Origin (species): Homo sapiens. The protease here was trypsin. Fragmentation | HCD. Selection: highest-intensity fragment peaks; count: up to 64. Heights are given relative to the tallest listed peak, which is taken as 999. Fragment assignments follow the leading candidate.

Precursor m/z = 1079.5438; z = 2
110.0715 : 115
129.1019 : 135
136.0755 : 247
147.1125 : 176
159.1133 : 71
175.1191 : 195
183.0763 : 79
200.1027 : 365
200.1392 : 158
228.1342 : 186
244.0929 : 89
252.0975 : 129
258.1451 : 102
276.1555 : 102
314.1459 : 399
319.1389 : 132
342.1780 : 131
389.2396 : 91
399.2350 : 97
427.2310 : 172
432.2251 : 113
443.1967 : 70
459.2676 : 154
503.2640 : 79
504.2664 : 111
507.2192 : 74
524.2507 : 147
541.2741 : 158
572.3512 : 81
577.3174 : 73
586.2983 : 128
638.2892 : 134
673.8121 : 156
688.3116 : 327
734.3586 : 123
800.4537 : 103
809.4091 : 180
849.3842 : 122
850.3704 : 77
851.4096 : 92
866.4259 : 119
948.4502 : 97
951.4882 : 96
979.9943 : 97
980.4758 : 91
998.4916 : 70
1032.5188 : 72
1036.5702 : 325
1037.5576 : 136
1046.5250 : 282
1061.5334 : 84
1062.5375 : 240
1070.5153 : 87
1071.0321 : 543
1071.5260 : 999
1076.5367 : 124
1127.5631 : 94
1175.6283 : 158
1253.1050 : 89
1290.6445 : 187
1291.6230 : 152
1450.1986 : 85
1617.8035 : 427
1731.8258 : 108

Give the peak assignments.
* 129.1019 = y1-H2O
* 147.1125 = y1
* 183.0763 = b2-NH3
* 200.1027 = b2
* 200.1392 = internal-NL-CO
* 228.1342 = internal-NL
* 258.1451 = y2-H2O
* 276.1555 = y2
* 314.1459 = b3
* 342.1780 = internal-NLN
* 389.2396 = y3
* 399.2350 = a4
* 427.2310 = b4
* 443.1967 = internal-PMVD
* 504.2664 = y4
* 524.2507 = b5-NH3
* 541.2741 = b5
* 734.3586 = y6
* 809.4091 = y14++
* 849.3842 = y7
* 851.4096 = b8-NH3
* 866.4259 = y15++
* 948.4502 = y8
* 979.9943 = y17++
* 1071.0321 = prec-NH3++
* 1071.5260 = prec-NH3++ iso1
* 1076.5367 = y9
* 1175.6283 = y10
* 1290.6445 = y11
* 1617.8035 = y14

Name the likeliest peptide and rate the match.
1. AQNLNPMVDVKVDTEDIEK (99%)

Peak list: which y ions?
y1, y2, y3, y4, y6, y7, y8, y9, y10, y11, y14, y15 and y17.